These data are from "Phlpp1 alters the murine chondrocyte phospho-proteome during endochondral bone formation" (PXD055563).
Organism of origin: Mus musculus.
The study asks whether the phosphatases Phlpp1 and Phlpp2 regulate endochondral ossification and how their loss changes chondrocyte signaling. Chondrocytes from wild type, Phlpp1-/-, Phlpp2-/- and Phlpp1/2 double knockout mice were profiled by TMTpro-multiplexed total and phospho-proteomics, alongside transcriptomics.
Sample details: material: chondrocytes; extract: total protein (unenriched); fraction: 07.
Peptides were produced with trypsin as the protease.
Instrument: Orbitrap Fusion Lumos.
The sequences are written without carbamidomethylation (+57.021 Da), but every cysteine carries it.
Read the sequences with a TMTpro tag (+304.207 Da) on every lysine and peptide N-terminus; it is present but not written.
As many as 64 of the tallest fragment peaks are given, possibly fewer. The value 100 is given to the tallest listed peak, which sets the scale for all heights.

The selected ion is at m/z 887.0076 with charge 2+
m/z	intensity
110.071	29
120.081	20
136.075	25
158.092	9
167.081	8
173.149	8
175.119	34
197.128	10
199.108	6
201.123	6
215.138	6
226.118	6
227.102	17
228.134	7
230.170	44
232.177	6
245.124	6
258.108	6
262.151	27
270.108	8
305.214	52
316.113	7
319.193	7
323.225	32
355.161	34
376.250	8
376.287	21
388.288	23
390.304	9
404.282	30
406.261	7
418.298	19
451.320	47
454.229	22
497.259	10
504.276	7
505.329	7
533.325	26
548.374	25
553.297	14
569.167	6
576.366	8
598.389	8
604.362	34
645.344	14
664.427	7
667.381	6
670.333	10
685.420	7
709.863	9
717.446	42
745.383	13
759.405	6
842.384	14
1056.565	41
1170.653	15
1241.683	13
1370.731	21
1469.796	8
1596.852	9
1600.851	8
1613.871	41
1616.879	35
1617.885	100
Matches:
- VEALPEQVVLESR - 99%
Molecular formula: C72[13C]7H134N18[15N]2O25; Monoisotopic mass: 1772.0005 Da; Cleavages seen: 7 of 12; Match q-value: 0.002; Protein: Nucleus accumbens-associated protein 1 (Nacc1, Q7TSZ8); Position in protein: 305-317; Taxon: Mus musculus; Residues the ladder does not order: P5-V9, L10-E11
Fragment assignments: 158.092: y(1)-NH3, 175.119: y(1), 245.124: y(2)-NH3, 262.151: y(2), 305.214: tag ion, 355.161: int PEQ, 376.287: a(1), 404.282: b(1), 454.229: int PEQV, 504.276: y(4), 505.329: a(2), 533.325: b(2), 553.297: int PEQVV, 576.366: a(3), 604.362: b(3), 717.446: b(4), 1056.565: y(9)